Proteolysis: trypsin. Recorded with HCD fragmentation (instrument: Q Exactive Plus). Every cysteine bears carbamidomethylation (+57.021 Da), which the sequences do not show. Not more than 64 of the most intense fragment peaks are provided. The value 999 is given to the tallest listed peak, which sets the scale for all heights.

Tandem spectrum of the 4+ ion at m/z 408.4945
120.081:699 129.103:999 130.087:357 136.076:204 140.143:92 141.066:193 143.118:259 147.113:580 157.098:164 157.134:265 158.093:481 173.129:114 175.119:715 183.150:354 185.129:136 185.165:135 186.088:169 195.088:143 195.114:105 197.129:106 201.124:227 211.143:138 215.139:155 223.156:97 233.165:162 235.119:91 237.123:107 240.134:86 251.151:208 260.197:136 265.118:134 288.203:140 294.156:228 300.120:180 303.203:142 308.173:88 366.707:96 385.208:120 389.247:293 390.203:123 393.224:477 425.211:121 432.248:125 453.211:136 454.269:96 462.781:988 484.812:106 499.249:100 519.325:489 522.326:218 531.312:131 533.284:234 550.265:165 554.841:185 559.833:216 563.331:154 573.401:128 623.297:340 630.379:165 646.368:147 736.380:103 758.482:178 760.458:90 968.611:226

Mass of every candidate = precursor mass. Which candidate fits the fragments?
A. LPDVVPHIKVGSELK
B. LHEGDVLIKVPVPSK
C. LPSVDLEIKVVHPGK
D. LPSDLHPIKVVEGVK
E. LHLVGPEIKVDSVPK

LPSDLHPIKVVEGVK (D).

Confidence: very high
Annotation: 129.103: y1-18 | 147.113: y1 | 130.087: y1-17 | 183.150: a2 | 968.611: y9 | 758.482: y7 | 630.379: y6 | 303.203: y3 | 211.143: b2 | 531.312: y5 | 432.248: y4 | 484.812: y9^2